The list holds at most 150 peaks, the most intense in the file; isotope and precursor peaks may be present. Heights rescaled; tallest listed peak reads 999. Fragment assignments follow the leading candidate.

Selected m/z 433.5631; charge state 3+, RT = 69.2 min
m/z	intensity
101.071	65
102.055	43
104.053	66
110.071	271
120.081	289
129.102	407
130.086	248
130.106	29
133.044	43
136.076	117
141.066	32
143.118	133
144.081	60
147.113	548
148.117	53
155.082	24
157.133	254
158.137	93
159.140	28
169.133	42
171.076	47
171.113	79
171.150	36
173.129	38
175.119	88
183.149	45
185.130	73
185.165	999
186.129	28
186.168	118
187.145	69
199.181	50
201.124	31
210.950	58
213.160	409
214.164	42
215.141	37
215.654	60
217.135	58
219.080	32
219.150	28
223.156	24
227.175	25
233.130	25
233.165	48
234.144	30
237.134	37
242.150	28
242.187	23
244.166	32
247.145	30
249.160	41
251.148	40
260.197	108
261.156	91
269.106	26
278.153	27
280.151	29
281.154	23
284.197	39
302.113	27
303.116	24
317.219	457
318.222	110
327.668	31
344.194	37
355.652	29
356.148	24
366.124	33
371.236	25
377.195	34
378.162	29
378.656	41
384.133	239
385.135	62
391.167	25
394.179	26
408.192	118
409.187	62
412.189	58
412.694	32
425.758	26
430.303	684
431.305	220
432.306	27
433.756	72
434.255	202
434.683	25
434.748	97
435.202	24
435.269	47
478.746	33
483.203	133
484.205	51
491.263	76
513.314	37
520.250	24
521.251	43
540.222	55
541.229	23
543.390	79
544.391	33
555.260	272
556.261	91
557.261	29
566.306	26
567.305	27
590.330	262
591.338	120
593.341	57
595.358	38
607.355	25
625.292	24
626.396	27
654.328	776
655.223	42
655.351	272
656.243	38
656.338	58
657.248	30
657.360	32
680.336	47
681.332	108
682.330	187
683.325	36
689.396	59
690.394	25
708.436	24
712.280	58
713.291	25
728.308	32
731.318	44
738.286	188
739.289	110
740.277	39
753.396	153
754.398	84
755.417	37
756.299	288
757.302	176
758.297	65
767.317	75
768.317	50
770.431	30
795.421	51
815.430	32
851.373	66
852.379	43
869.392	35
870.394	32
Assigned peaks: 104.05 Imm-M, 110.07 Imm-H, 129.10 y1-H2O, 130.09 y1-NH3, 130.11 y1-H2O isotope, 147.11 y1, 148.12 y1 isotope, 215.65 y4^2+, 219.08 a2, 242.19 y2-H2O, 260.20 y2, 284.20 internal-IIG, 317.22 y3, 318.22 y3 isotope, 366.12 b3-H2O, 378.66 b7^2+, 384.13 b3, 385.14 b3 isotope, 430.30 y4, 431.31 y4 isotope, 432.31 y4 2nd isotope, 483.20 b4, 484.21 b4 isotope, 520.25 b10^2+, 540.22 b5, 541.23 b5 isotope, 543.39 y5, 544.39 y5 isotope, 728.31 a7, 738.29 b7-H2O, 739.29 b7-H2O isotope, 756.30 b7, 757.30 b7 isotope, 851.37 b8-H2O, 852.38 b8-H2O isotope
Sequence: DMHVGDTIIGIK (confidence 0.99)
Modifications: none; Precursor mass error: -2.0 ppm; Cleavages seen: 8 of 11; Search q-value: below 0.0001; Residues whose order the peaks leave open: D1-H3, D6-T7

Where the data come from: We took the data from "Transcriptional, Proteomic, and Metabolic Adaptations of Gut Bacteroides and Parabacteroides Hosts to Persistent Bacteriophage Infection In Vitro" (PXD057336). The digest was prepared with trypsin. The measurements used Orbitrap Exploris 480 as the mass spectrometer and HCD for fragmentation.